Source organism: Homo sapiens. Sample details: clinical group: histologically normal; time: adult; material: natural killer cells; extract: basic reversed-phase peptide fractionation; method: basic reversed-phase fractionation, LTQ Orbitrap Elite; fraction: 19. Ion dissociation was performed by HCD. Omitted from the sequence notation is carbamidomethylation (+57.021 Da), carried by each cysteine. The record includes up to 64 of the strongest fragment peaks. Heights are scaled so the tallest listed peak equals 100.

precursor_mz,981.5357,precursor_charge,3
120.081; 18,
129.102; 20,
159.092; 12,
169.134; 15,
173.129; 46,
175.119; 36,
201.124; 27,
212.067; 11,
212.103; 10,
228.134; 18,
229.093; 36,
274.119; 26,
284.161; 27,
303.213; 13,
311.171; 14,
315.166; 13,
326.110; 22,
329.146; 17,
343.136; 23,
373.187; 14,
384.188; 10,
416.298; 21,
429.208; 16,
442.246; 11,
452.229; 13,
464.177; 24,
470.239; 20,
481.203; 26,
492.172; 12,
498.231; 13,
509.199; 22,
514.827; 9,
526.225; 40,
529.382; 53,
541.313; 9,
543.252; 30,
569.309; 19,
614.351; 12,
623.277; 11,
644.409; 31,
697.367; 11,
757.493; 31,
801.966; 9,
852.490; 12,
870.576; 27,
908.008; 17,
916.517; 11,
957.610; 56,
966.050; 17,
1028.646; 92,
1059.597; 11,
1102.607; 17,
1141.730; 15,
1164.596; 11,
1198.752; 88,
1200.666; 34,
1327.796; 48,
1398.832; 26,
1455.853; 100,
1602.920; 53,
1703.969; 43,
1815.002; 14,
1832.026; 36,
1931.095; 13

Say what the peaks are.
120.081 [imm. F] | 159.092 [imm. W] | 173.129 [a2] | 175.119 [y1] | 201.124 [b2] | 212.103 [internal NP] | 228.134 [internal LN] | 229.093 [internal NN] | 274.119 [internal SW] | 284.161 [internal PVS] | 303.213 [y2] | 311.171 [internal NPV] | 315.166 [b3] | 343.136 [internal NNN] | 373.187 [internal VSW] | 416.298 [y3] | 429.208 [b4] | 470.239 [internal PVSW] | 514.827 [y9^2] | 526.225 [b5-NH3] | 529.382 [y4] | 543.252 [b5] | 569.309 [internal PVSWV] | 623.277 [b6-NH3] | 644.409 [y5] | 697.367 [internal PVSWVQ] | 757.493 [y6] | 801.966 [y15^2] | 852.490 [y16^2] | 870.576 [y7] | 908.008 [y17-NH3^2] | 916.517 [y17^2] | 957.610 [y8] | 966.050 [y18^2] | 1028.646 [y9] | 1102.607 [y20^2] | 1141.730 [y10] | 1198.752 [y11] | 1200.666 [y22^2] | 1327.796 [y12] | 1398.832 [y13] | 1455.853 [y14] | 1602.920 [y15] | 1703.969 [y16] | 1815.002 [y17-NH3] | 1832.026 [y17] | 1931.095 [y18]

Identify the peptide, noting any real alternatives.
SLNNNPVSWVQTFGAEGLASLLDILKR - 0.99

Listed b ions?
b2, b3, b4 and b5.